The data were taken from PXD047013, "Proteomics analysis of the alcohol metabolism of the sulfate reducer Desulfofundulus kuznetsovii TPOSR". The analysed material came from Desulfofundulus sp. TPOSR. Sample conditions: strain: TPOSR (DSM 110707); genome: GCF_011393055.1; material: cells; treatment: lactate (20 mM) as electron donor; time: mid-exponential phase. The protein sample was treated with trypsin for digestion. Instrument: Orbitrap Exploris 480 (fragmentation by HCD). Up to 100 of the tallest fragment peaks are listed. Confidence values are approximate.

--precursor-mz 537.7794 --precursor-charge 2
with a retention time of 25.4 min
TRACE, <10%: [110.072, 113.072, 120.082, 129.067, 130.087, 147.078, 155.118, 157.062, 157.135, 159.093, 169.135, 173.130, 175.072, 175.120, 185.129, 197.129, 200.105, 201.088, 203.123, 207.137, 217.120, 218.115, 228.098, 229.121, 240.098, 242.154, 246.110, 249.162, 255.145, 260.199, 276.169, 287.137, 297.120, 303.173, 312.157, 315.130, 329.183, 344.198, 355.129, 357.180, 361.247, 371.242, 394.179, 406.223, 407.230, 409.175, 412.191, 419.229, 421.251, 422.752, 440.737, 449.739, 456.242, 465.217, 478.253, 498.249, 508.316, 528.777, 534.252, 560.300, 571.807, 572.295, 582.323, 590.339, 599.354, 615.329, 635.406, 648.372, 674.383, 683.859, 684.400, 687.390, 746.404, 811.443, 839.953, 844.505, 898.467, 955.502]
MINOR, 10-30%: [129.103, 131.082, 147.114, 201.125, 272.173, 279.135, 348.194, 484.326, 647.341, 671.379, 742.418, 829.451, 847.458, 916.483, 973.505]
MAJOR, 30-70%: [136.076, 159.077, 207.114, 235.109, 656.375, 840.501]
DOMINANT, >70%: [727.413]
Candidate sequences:
  TGSSAYFTLK	99%
Modifications: none
Monoisotopic mass: 1073.5393 Da
Explained intensity: 33%
Backbone bonds with an ion: 9 of 9
Protein match: Adenylylsulfate reductase subunit A (SAMN02745219_03058, A0A1M6L506)
Location: 225-234
Measured neutral mass: 1073.544 Da
Order not fixed by the main ion series: none
Interpreted peaks: [(120.082, "immonium F"), (129.103, "y(1)-H2O"), (130.087, "y(1)-NH3"), (131.082, "a(2)"), (136.076, "immonium Y"), (147.114, "y(1)"), (159.077, "b(2)"), (218.115, "a(3)"), (228.098, "b(3)-H2O"), (246.110, "b(3)"), (260.199, "y(2)"), (315.130, "b(4)-H2O"), (361.247, "y(3)"), (394.179, "internal-YFT-H2O"), (406.223, "y(7)-H2O^2"), (409.175, "internal-SSAY"), (412.191, "internal-YFT"), (449.739, "y(8)-H2O^2"), (478.253, "y(9)-H2O^2"), (508.316, "y(4)"), (528.777, "precursor-H2O^2"), (671.379, "y(5)"), (742.418, "y(6)"), (811.443, "y(7)-H2O"), (829.451, "y(7)"), (898.467, "y(8)-H2O"), (916.483, "y(8)"), (955.502, "y(9)-H2O"), (973.505, "y(9)")]